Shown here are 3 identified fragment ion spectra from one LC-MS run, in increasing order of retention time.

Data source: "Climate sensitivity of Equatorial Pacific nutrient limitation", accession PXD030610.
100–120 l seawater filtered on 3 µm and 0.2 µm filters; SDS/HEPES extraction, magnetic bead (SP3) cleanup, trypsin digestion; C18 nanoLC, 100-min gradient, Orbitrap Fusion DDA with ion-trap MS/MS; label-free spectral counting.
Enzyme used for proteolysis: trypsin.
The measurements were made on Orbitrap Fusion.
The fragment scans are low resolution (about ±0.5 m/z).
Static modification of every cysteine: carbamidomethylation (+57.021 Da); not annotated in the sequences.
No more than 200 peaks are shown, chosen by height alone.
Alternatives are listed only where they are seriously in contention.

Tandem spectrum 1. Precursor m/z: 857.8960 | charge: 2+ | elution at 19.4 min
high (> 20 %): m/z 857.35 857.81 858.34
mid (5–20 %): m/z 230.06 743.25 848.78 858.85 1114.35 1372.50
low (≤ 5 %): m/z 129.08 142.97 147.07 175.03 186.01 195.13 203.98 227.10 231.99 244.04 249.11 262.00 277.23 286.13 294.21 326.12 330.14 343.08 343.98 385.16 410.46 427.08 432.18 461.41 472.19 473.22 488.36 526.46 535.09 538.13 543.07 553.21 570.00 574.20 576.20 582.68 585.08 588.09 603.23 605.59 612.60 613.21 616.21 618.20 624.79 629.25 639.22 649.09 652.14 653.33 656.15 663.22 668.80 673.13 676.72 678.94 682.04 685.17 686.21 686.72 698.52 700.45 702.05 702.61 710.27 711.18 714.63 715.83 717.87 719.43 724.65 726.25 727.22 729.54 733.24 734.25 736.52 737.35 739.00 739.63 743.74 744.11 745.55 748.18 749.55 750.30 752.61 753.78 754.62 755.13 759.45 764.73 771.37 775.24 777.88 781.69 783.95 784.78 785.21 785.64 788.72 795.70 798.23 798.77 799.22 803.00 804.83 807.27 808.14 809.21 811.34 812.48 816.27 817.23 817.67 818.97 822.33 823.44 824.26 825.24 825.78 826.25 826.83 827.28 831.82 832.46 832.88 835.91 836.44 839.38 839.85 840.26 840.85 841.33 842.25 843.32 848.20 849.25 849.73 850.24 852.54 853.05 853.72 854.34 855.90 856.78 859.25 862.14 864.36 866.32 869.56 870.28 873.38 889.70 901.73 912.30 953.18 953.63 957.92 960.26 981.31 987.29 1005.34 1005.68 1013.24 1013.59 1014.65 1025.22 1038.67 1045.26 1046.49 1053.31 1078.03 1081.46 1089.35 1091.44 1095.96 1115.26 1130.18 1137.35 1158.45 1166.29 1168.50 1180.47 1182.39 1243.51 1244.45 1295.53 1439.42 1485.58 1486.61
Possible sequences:
#1 TQIEETTSDYDREK - very strong, 99%
Annotated peaks:
  129.08 y1-H2O
  147.07 y1
  230.06 b2
  326.12 b3-NH3
  343.08 b3
  432.18 y3
  472.19 b4
  710.27 y5
  743.25 y12 2+
  825.24 y6
  848.78 precursor-H2O 2+
  912.30 y7
  1005.34 b9
  1114.35 y9
  1115.26 y9 iso1
  1168.50 b10
  1243.51 y10
  1372.50 y11
  1485.58 y12
  1486.61 y12 iso1

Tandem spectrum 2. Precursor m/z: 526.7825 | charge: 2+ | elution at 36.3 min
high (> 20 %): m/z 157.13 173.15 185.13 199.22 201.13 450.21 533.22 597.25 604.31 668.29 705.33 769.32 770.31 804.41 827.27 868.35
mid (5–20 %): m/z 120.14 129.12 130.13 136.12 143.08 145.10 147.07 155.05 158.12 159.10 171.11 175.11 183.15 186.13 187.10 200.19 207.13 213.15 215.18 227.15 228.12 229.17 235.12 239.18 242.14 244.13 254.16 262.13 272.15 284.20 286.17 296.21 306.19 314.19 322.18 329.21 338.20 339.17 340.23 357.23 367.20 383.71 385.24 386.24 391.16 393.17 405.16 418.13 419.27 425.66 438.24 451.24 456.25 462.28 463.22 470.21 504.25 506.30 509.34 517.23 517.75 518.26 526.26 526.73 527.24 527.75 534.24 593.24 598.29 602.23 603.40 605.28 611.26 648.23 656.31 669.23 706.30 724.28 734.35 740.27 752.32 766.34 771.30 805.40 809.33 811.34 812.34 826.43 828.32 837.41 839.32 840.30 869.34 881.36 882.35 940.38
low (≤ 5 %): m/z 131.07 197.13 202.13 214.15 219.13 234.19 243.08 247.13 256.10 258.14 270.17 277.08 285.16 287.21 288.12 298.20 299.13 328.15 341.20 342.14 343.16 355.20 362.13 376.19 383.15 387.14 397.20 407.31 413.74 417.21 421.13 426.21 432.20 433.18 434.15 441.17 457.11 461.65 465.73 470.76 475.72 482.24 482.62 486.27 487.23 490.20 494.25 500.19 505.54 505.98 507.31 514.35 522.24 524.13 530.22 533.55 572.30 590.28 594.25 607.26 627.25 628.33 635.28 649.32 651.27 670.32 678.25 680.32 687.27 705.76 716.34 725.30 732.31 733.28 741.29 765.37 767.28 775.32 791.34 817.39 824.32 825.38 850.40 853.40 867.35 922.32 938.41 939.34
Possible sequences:
#1 ALVTAFGAM(+15.99)R - very strong, 99%
Annotated peaks:
  120.14 Imm-F
  157.13 a2
  175.11 y1
  185.13 b2
  284.20 b3
  322.18 y2
  357.23 a4
  367.20 b4-H2O
  385.24 b4
  393.17 y3
  438.24 b5-H2O
  450.21 y4
  451.24 y4 iso1
  456.25 b5
  517.75 precursor-H2O 2+
  597.25 y5
  598.29 y5 iso1
  668.29 y6
  669.23 y6 iso1
  769.32 y7
  770.31 y7 iso1
  868.35 y8
  869.34 y8 iso1

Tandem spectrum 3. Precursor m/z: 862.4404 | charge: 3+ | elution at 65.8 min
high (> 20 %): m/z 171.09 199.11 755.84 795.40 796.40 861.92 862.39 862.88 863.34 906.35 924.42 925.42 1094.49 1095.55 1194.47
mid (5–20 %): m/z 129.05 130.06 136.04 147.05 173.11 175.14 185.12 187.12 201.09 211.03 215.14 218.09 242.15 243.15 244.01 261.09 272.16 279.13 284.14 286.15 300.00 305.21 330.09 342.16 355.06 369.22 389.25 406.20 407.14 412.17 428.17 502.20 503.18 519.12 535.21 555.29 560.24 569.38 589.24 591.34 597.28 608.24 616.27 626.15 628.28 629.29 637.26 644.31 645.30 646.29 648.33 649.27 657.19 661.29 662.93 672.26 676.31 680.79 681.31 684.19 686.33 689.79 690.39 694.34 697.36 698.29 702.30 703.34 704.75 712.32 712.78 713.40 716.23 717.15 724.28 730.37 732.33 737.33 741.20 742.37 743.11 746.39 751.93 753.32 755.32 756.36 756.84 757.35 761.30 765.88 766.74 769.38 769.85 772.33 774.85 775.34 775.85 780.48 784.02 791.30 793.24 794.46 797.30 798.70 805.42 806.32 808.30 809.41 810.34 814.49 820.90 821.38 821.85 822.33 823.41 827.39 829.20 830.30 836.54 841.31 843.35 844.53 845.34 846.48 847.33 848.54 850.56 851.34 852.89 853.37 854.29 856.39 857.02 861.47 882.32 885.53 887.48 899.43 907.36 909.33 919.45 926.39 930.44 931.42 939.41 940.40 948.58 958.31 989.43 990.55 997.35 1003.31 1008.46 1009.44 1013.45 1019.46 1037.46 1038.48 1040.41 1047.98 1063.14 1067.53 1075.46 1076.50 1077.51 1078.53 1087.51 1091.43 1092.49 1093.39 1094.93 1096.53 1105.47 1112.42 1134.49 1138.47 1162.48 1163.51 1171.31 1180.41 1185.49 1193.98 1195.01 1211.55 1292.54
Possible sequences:
#1 VVSTEQGKEFADSLGIEFLETSAK - very strong, 99%
Annotated peaks:
  129.05 y1-H2O
  147.05 y1
  171.09 a2
  199.11 b2
  201.09 y2-NH3
  218.09 y2
  286.15 b3
  305.21 y3
  369.22 b4-H2O
  406.20 y4
  535.21 y5
  637.26 b12-H2O 2+
  644.31 b6
  646.29 b12 2+
  648.33 y6
  649.27 y6 iso1
  684.19 b7-NH3
  689.79 b13 2+
  746.39 b14 2+
  765.88 b15-H2O 2+
  774.85 b15 2+
  795.40 y7
  796.40 y7 iso1
  814.49 y15 2+
  924.42 y8
  925.42 y8 iso1
  940.40 b9-H2O
  1019.46 y9-H2O
  1037.46 y9
  1077.51 y10-NH3 or a10
  1087.51 b10-H2O
  1094.49 y10
  1105.47 b10